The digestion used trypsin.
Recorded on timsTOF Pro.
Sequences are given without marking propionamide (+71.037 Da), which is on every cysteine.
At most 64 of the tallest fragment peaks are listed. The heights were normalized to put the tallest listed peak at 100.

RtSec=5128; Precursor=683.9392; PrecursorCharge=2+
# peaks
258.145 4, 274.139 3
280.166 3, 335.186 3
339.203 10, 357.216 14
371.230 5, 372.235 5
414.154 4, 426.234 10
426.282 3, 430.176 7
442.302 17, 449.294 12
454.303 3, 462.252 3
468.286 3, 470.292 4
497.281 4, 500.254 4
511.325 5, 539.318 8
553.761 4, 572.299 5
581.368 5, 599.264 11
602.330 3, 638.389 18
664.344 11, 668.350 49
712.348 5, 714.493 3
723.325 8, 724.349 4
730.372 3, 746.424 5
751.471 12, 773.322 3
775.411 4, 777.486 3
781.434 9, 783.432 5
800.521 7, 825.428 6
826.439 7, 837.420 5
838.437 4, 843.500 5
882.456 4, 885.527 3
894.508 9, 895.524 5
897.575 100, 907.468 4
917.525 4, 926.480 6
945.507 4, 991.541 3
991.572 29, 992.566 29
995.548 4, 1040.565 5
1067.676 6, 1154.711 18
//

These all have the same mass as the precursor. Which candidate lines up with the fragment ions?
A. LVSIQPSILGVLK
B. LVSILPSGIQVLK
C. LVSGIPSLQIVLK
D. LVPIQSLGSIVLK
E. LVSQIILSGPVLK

C, which is LVSGIPSLQIVLK.

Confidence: high
Assignments: 800.521 is y7, 897.575 is y8, 449.294 is y8(2+), 1067.676 is y10, 1154.711 is y11, 357.216 is b4, 470.292 is b5, 895.524 is b9, 339.203 is b4-H2O, 991.572 is b10-NH3, 442.302 is a5, 258.145 is internal SGI, 426.234 is internal PSLQ, 454.303 is internal LQIV, 539.318 is internal PSLQI, 638.389 is internal PSLQIV
Probable co-eluting peptide: TLLATVDETIPLLPASTHR (3+), giving 500.254 is y4, 668.350 is y6, 781.434 is y7, 894.508 is y8